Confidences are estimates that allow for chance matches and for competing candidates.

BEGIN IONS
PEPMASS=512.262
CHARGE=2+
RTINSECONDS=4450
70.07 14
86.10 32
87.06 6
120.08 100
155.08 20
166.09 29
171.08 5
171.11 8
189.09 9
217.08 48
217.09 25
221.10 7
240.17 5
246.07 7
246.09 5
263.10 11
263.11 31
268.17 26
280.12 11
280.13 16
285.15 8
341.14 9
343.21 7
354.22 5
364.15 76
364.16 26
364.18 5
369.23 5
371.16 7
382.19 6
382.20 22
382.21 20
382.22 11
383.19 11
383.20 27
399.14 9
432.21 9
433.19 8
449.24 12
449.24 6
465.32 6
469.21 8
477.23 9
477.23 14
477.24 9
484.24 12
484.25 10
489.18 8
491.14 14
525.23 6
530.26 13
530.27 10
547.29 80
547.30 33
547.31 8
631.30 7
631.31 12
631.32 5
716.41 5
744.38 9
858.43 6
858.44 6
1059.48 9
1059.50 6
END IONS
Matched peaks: 166.09 y1 +F; 280.13 y2 +N; 547.29 y5 +PGL; 217.08 b2 +TD; 364.15 b3 +F; 477.23 b4 +L; 631.31 b6 +PG; 744.38 b7 +L; 858.43 b8 +N; 263.11 y2-NH3; 530.26 y5-NH3; 189.09 a2; 449.24 a4; 155.08 int(PG); 171.11 int(GL); 268.17 int(LPG); 285.15 int(GLN); 70.07 Imm-P; 86.10 Imm-L/I; 120.08 Imm-F
Sequence: TDFLPGLNF
Match confidence: very strong
Elemental formula: C49H70N10O14
Theoretical neutral mass: 1022.5073 Da
Share of listed intensity explained: 56%
Bond coverage: 6 of 8
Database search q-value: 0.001
Source protein: Disintegrin and metalloproteinase domain-containing protein 15 (ADAM15, Q13444)
Residues: 382-390
Taxon: Homo sapiens
Observed mass: 1022.509 Da
Order not fixed by the main ion series: T1-D2, P5-G6

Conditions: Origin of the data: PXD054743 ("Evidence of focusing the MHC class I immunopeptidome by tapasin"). The sample is from Homo sapiens. Conditions of this sample: strain: LCL 721.220; material: B-lymphoblast cell line; genotype: HLA-B*44:05 W147A mutant with tapasin; extract: MHC class I immunoaffinity purified peptides, acid eluted; fraction: 1. Note that the peptides were measured with no protease digestion. Spectra were acquired on TripleTOF 5600.